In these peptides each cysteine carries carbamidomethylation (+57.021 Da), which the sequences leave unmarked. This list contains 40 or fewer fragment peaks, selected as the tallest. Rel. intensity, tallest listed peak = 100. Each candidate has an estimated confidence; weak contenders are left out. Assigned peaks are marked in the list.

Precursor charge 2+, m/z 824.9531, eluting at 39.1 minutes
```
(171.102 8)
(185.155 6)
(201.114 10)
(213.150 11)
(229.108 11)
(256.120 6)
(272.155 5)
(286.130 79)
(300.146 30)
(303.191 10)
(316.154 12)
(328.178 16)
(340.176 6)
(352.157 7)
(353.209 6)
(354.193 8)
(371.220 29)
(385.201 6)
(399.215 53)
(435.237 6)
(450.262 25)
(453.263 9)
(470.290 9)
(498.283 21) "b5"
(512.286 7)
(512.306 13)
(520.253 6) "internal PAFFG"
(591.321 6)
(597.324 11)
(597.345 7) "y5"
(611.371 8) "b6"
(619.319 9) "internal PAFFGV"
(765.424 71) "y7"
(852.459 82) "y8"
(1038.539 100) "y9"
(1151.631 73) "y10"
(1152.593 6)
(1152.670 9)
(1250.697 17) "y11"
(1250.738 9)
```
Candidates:
1) VADLVLWSPAFFGVK (prob. 0.90)
Calculated mass: 1647.9025 Da
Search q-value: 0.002
Source protein: Urease subunit beta (ureB, P69996)
Species: Helicobacter pylori
Neutral mass: 1647.892 Da
Residues the ladder does not order: V1-L4, P9-A10, F11-K15

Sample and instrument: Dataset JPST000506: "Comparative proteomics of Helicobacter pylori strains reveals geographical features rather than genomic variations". Experimental condition: organism: Helicobacter pylori. Cleaved with trypsin.